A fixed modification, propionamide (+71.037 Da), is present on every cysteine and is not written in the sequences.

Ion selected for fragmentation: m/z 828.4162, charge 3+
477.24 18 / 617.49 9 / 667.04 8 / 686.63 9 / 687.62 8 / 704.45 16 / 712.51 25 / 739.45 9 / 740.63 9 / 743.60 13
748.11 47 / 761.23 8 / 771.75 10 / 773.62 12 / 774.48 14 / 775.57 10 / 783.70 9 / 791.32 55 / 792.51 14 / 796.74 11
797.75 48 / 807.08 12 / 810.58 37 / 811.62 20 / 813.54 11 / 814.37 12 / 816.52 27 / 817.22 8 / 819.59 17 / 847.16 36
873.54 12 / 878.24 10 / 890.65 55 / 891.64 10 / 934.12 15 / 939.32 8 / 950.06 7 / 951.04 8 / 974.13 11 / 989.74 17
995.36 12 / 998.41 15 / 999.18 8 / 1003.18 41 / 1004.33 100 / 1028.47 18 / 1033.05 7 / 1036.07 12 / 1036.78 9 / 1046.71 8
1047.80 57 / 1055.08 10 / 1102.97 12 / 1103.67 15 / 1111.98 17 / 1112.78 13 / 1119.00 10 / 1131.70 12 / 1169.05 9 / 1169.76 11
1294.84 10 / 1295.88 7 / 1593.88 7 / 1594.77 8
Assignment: FVQIESAQDLYEAVVSNLSENK (firm)
Formula: C109H171N27O39
Monoisotopic mass: 2482.2227 Da
Share of listed intensity explained: 52%
Bond coverage: 13 of 21
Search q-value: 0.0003
From protein: Coenzyme A biosynthesis bifunctional protein CoaBC (coaBC, Q182S7)
Precursor neutral mass: 2482.227 Da
Ion assignments:
ion	m/z
y4+	477.24
b5+	617.49
y6+ or b6+	704.45
b12++	712.51
b13++	748.11
y7-NH3+	774.48
y7+ or y14++	791.32
b14++	797.75
b15++	847.16
y8-NH3+	873.54
y17++	934.12
y9+ or y18-H2O++	989.74
b18-H2O++	995.36
y18++	998.41
b18++	1004.33
b19++	1047.80
y19++	1055.08
b20++	1111.98
y20++	1119.00
b10+	1131.70
b21++ or y21++	1169.05
b11+	1294.84
b11+ 13C	1295.88
b14+	1593.88
b14+ 13C	1594.77

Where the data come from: The sample material stems from Clostridioides difficile 630. Sample details: strain: 630Δerm; material: cells; extract: cytosolic protein fraction; medium: brain heart infusion (BHI) complex medium; time: late exponential phase; internal standard: 15N-labelled cells grown on 15N-CDCM. The proteins were cleaved with trypsin. For these measurements the instrument was LTQ Orbitrap Velos and fragmentation was done by CID. Expect fragment mass errors of up to 0.5 m/z.